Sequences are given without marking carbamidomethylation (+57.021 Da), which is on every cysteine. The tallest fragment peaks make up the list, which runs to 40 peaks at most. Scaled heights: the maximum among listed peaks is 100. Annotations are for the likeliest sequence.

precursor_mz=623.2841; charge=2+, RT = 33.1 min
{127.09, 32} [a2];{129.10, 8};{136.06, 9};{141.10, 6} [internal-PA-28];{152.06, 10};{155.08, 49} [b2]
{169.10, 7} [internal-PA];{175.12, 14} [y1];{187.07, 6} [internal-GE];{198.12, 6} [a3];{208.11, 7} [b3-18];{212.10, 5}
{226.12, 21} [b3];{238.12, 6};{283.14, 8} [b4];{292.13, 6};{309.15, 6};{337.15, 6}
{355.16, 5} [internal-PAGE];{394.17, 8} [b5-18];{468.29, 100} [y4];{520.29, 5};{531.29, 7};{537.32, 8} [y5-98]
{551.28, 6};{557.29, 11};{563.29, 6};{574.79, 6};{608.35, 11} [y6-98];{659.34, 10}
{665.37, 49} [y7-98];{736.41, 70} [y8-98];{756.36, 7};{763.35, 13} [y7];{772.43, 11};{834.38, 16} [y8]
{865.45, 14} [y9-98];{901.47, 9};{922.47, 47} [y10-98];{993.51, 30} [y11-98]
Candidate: GPAGEAGAS[+79.9663]PPVR
Certainty: 99%
Mods: phosphorylation on S9; Formula: C49H81N16O20P; Calculated mass: 1244.5551 Da; Precursor error: -1.1 ppm; Intensity explained: 79%; Protein match: Beta-2-syntrophin (SNTB2, Q13425); Protein positions: 102-114; Stretches of unproven order: G1-P2, G7-S9, P10-V12

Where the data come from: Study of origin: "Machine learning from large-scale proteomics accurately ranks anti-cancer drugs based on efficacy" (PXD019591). The sample was prepared from Homo sapiens. Urea lysis, trypsin digestion, Oasis HLB desalting, TiO2 phosphopeptide enrichment; LC-MS/MS on Dionex UltiMate 3000 with Q Exactive Plus, 60 min gradient, data-dependent HCD acquisition. Conditions of this sample: material: cancer cell line. The sample was digested using trypsin. Spectra were acquired on Q Exactive Plus.